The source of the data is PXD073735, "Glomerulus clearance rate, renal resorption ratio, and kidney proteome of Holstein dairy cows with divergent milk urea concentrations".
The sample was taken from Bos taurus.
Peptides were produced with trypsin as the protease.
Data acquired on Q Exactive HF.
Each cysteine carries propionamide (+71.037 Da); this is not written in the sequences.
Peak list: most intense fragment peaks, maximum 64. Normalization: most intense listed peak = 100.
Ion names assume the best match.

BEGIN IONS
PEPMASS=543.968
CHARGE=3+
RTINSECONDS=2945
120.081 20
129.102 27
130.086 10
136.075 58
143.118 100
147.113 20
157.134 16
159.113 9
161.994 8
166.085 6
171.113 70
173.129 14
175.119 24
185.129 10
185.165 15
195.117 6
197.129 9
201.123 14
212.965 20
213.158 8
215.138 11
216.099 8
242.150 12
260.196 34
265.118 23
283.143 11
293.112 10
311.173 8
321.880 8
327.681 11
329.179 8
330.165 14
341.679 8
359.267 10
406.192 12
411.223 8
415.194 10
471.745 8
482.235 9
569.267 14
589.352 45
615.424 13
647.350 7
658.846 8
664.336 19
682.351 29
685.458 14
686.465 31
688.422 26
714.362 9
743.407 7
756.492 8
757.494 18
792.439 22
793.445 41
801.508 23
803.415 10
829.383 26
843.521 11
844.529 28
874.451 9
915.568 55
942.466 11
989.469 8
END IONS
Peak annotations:
147.113,y1
260.196,y2
589.352,y5
688.422,y6
801.508,y7
201.123,b2
482.235,b5
569.267,b6
682.351,b7
341.679,b7^2
829.383,b8
415.194,b8^2
942.466,b9
129.102,y1-H2O
130.086,y1-NH3
664.336,b7-H2O
406.192,b8-H2O^2
173.129,a2
330.165,int. TVE
Rank 1: TVHSGSLM[Oxidation]LVTVELK (confidence 99%)
Modified residues: oxidation on M8 | Formula: C71H124N18O23S | Share of listed intensity explained: 31% | Cleavages seen: 9 of 14 | Measured neutral mass: 1628.882 Da | Stretches of unproven order: T1-V2, H3-G5, T11-E13
Likely also present: AVASAAAALVLK (2+), giving b2 171.113, b3 242.150, b4 329.179, y3 359.267, y7 685.458, y8 756.492